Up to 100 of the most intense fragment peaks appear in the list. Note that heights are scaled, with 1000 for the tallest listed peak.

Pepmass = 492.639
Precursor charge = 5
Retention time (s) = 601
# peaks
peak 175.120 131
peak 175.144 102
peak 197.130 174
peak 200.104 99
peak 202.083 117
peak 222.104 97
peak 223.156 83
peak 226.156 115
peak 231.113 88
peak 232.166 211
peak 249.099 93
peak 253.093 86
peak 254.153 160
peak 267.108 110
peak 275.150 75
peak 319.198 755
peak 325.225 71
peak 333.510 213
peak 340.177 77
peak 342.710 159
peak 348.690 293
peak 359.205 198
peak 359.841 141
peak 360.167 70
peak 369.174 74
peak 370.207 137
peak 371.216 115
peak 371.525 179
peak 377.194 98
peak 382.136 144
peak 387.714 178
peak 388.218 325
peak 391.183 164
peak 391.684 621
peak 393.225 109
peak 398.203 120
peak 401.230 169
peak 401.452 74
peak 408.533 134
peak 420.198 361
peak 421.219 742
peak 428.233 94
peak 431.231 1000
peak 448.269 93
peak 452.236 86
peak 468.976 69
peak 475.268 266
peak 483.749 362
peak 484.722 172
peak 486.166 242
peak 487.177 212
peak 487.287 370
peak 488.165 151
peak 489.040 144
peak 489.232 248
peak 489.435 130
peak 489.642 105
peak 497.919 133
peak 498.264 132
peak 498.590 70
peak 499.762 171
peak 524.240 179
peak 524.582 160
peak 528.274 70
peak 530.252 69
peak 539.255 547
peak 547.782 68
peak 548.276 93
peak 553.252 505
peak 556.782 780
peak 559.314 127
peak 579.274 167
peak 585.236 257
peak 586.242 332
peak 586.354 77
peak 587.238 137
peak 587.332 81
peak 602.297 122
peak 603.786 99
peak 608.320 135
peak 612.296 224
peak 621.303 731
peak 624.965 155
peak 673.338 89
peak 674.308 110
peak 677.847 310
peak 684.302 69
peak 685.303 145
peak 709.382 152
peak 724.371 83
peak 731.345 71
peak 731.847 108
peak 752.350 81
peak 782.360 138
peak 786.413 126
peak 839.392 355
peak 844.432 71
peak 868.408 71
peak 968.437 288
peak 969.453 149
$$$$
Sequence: RPFWHDEHIEGGHSSTARPSR [99%]
Mods: none; Formula: C106H155N37O32; Matched intensity: 43%; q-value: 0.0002; Observed mass: 2458.159 Da; Stretches of unproven order: R1-F3, S15-R18, P19-S20
Assigned peaks:
mz,ion
175.120,y1+
333.510,y9+++
359.205,y3+
369.174,b8+++
371.525,y11+++
382.136,int(HDE)
387.714,y7++
401.230,b3+
420.198,b6++
431.231,y8++
452.236,y13+++
484.722,b7++
489.040,precursor-H2O^5
489.232,precursor-NH3^5
489.435,precursor-NH3^5 isotope
497.919,y14+++
499.762,y9++
528.274,y10++
547.782,y11-H2O++
548.276,y11-NH3++
553.252,b8++
556.782,y11++
579.274,y16+++
586.242,int(FWHD)
612.296,y12-H2O++
621.303,y12++
624.965,y17+++
674.308,b10++
677.847,y13++
724.371,b5+
731.345,b12++
731.847,b12++ isotope
839.392,b6+
844.432,y8-NH3+
868.408,y16++
968.437,b7+

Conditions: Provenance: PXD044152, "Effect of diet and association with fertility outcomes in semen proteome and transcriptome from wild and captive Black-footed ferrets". Species sampled: Mustela nigripes. Protein digestion was performed with trypsin.